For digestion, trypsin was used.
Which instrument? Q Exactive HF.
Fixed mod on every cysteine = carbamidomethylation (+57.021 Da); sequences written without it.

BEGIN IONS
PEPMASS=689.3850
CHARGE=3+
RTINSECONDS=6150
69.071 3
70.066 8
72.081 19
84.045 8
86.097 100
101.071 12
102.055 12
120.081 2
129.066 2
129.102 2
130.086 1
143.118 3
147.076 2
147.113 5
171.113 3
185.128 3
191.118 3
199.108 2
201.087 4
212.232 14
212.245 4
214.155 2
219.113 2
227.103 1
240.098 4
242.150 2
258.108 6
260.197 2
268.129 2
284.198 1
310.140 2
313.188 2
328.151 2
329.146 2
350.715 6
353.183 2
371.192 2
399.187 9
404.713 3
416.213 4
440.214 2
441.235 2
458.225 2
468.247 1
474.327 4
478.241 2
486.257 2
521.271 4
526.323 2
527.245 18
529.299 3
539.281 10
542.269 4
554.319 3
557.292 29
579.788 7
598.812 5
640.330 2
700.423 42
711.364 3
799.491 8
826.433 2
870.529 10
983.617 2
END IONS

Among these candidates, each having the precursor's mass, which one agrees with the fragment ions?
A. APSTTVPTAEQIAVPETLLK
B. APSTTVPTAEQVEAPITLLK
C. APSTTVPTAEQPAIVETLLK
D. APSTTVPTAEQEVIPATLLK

Option A. Ion matches (b and y): 11 for A, 7 for B, 7 for C and 7 for D.

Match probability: 99%
Peak labels:
70.066	Imm-P
72.081	Imm-V
84.045	Imm-E-H2O
86.097	Imm-L/I
101.071	Imm-Q
102.055	Imm-E
129.102	y1-H2O
130.086	y1-NH3
143.118	int(AV-CO)
147.113	y1
171.113	int(AV)
185.128	int(IA)
199.108	int(PT)
201.087	int(AE)
214.155	int(QI-CO)
227.103	int(PE)
240.098	int(EQ-H2O)
242.150	int(QI)
258.108	int(EQ)
260.197	y2
284.198	int(IAV)
310.140	int(PET-H2O)
313.188	int(QIA)
328.151	int(PET)
329.146	int(AEQ)
350.715	y6 2+
353.183	int(EQI-H2O)
371.192	int(EQI)
399.187	int(PTAE)
440.214	b5-H2O
441.235	int(PETL)
458.225	b5
474.327	y4
486.257	int(PSTTV)
527.245	int(PTAEQ)
529.299	a6
539.281	b6-H2O
554.319	int(PETLL)
557.292	b6
640.330	int(PTAEQI)
700.423	y6
799.491	y7
826.433	b9
870.529	y8
983.617	y9